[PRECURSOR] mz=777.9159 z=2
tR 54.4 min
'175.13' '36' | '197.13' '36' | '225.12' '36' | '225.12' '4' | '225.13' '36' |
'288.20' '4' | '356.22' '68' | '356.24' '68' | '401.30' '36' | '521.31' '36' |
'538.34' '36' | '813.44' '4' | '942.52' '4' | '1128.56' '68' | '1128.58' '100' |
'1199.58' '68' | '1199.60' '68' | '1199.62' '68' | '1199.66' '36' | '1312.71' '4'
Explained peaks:
- 288.20: y2
- 538.34: y4
- 942.52: y7
- 1128.58: y9
- 1199.62: y10
- 1312.71: y11
- 356.22: b3
- 521.31: y4-NH3
- 225.12: b2-H2O
ID: [Acetyl]-SLIAGEEFQHILR
Estimated probability: 99%
Formula: C70H111N19O21; Precursor error: -1.9 ppm; Bonds covered: 6 of 12; Taxon: Lolium multiflorum; Precursor neutral mass: 1553.817 Da

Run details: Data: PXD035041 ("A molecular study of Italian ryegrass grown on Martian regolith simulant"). The sample was obtained from Lolium multiflorum. Sample conditions: material: root. Digested with trypsin. Acquired on TripleTOF 6600.